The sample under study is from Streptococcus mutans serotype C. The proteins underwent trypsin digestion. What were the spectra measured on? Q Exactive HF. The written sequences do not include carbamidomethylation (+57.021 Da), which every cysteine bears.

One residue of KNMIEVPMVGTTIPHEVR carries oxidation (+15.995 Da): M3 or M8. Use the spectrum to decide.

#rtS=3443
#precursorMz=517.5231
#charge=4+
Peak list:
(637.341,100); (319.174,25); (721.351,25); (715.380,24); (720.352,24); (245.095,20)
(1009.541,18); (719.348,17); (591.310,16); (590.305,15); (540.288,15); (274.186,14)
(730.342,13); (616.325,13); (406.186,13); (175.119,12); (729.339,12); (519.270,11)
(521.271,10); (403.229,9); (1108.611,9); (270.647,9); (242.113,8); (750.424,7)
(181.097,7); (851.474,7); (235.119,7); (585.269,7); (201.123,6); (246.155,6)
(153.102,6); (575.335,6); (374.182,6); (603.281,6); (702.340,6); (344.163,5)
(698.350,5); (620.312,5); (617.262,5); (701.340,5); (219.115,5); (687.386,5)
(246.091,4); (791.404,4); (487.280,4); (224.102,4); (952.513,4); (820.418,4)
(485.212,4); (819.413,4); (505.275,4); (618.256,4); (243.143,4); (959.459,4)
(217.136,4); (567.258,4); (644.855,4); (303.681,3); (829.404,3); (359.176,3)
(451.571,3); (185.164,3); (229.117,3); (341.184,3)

M8 fits b3 at 374.182, y12+++ at 451.571 and b6 at 715.380; the alternative, M3, fails to. The modification lies on M8, hence KNMIEVPM[+15.9949]VGTTIPHEVR.

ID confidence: very high
Matched peaks: 175.119 -> y1, 201.123 -> internal EV-CO, 229.117 -> internal EV, 235.119 -> internal PH, 243.143 -> b2, 245.095 -> internal PM[+15.9949], 246.091 -> internal NM, 270.647 -> y4++, 274.186 -> y2, 319.174 -> y5++, 344.163 -> internal VPM[+15.9949], 359.176 -> internal NMI, 374.182 -> b3, 403.229 -> y3, 451.571 -> y12+++, 505.275 -> y9++, 540.288 -> y4, 603.281 -> internal PM[+15.9949]VGTT, 620.312 -> y5-NH3, 637.341 -> y5, 687.386 -> a6, 698.350 -> b6-NH3, 715.380 -> b6, 750.424 -> y6, 851.474 -> y7, 952.513 -> y8, 959.459 -> b8, 1009.541 -> y9, 1108.611 -> y10
Apparently also in the isolation window: GKDDAELVEALCAR, charge 3, m/z 516.26; its peaks: 246.155 -> y2, 406.186 -> y3, 519.270 -> y4, 590.305 -> y5, 719.348 -> y6, 729.339 -> b7